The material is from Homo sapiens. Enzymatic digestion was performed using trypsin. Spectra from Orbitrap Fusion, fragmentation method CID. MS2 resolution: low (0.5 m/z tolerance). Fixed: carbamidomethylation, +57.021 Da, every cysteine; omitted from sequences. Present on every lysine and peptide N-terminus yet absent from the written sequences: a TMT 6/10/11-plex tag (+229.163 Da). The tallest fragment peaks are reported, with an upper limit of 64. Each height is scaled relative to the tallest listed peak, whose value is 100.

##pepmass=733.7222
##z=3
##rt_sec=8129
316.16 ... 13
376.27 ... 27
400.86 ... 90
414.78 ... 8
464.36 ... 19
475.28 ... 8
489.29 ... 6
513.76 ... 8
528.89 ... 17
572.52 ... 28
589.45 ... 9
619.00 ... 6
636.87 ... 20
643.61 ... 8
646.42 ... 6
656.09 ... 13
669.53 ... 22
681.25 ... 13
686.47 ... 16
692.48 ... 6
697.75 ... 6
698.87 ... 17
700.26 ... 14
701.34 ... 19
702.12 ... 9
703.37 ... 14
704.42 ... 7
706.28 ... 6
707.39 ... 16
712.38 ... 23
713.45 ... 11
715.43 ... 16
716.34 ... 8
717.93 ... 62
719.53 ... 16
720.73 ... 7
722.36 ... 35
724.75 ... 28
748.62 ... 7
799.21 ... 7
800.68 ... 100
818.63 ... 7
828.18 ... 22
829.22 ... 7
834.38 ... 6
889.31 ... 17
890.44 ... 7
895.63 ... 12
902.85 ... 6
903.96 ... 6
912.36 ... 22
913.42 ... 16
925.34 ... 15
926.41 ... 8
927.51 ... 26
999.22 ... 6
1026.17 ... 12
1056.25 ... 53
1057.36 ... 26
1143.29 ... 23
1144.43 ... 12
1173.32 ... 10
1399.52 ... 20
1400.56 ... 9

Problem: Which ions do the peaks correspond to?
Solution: 703.37 (y6), 889.31 (y8), 643.61 (y11^2), 1399.52 (y12), 700.26 (y12^2), 686.47 (b4), 400.86 (b5^2), 656.09 (b9^2), 828.18 (b13^2), 704.42 (y6 M+1), 890.44 (y8 M+1), 1400.56 (y12 M+1)

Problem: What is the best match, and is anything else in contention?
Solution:
1. LVDENLLFHGEASEQLR	fairly high, 90%